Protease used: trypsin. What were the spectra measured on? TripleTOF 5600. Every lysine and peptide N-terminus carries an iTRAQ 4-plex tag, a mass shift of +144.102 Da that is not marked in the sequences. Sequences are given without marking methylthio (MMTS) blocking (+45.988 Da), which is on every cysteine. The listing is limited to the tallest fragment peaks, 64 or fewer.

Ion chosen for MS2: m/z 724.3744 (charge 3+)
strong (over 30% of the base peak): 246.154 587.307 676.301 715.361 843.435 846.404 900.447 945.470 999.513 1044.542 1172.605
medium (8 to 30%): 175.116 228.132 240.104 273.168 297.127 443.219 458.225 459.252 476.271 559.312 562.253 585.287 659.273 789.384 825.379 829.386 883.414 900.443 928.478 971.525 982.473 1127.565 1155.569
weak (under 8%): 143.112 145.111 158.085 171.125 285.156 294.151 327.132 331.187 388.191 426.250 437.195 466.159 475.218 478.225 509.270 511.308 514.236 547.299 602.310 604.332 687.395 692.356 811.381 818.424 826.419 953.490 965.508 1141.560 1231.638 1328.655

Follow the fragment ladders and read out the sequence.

Precursor (3+) at m/z 724.3744: neutral mass 2170.101 Da.

y fragments, read from the C-terminus, starting with one water and one proton (19.018):
y1 175.116: +156.098 = R
y2 246.154: +71.038 = A
y4 475.218: +229.064 = a gap that fits D + N (order open)
y5 562.253: +87.035 = S
y6 676.301: +114.048 = N
y7 789.384: +113.083 = L/I
y8 846.404: +57.020 = G
y9 945.470: +99.066 = V
y10 1044.542: +99.072 = V
y11 1172.605: +128.063 = Q
From the final y ion to the whole peptide (MH+): 998.50 = residues left unassigned

We read the b series from the N-terminus, starting from a proton (1.007):
b1 273.168: +272.161 = Q with the terminal +144.10
b2 459.252: +186.084 = W
b3 587.307: +128.055 = Q
b4 715.361: +128.054 = Q
b5 843.435: +128.074 = Q
b6 900.443: +57.008 = G
b7 999.513: +99.070 = V
b8 1127.565: +128.052 = Q

The steps fix QWQQQGVQVVGLNS[229.064]AR, where a mass stands for residues that they leave open. Mass does not tell L from I, so L stands for either.

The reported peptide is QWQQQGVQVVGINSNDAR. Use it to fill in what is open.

Gap 229.064 -> ND (229.070)
The peptide's calculated mass is 2170.100 Da.

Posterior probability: 99%
Identified fragments: 145.111 = intact tag, 175.116 = y1, 228.132 = int. VQ, 246.154 = y2, 273.168 = b1, 285.156 = int. QGV, 459.252 = b2, 475.218 = y4, 559.312 = a3, 562.253 = y5, 587.307 = b3, 659.273 = y6-NH3, 676.301 = y6, 715.361 = b4, 789.384 = y7, 829.386 = y8-NH3, 843.435 = b5, 846.404 = y8, 883.414 = b6-NH3, 900.443 = b6, 945.470 = y9, 982.473 = b7-NH3, 999.513 = b7, 1044.542 = y10, 1127.565 = b8, 1155.569 = y11-NH3, 1172.605 = y11